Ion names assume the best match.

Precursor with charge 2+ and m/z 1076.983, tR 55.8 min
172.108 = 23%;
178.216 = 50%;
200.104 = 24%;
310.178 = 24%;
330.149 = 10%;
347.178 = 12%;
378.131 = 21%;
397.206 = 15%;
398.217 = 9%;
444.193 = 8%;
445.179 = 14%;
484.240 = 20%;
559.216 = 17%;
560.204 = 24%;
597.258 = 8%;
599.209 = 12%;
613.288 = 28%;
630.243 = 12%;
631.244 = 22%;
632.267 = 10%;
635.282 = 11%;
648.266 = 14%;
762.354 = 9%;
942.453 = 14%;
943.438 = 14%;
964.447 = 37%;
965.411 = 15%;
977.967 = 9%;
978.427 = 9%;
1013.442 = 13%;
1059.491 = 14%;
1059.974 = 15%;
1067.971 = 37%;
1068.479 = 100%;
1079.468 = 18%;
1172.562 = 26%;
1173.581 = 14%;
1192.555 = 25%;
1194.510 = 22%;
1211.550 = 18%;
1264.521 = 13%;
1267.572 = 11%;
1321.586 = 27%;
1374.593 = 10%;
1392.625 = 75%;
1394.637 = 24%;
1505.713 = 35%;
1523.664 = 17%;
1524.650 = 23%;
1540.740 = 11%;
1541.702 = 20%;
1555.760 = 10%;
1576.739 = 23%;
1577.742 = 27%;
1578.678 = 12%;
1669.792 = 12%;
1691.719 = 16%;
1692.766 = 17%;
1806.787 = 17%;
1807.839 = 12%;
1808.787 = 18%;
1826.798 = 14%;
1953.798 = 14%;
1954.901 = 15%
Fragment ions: 172.108 a2, 200.104 b2, 310.178 y2, 330.149 b3-17, 347.178 b3, 378.131 int. FDD, 397.206 y3, 444.193 b4-18, 445.179 b4-17, 484.240 y4, 559.216 b5-18, 560.204 b5-17, 613.288 y5, 630.243 b6-18, 631.244 b6-17, 648.266 b6, 942.453 y8, 943.438 b9-18, 1067.971 p-18^2, 1068.479 p-17^2, 1079.468 y9, 1192.555 y10, 1194.510 b11-17, 1211.550 b11, 1321.586 y11, 1374.593 y12-18, 1392.625 y12, 1505.713 y13, 1523.664 b14-17, 1576.739 y14, 1577.742 y14 13C, 1806.787 y16, 1826.798 b17-17
Assignment: QAFDDAIAELDTLDESSYK + a sodium ion in place of a proton (+21.982 Da) (site open) (prob. 0.90)
Precursor neutral mass: 2151.951 Da

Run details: organism=Pyropia haitanensis. The study asks how the intertidal red alga Neoporphyra haitanensis responds at the protein level to desiccation and rehydration cycling. Thalli were air-dried to set relative water contents and then rehydrated. These runs compare fully hydrated thalli with thalli dried to 5% relative water content, using label-free proteomics. Sample conditions: material: thalli; treatment: hydrated (control). The proteins underwent trypsin digestion. Recorded with HCD fragmentation (instrument: Orbitrap Fusion Lumos).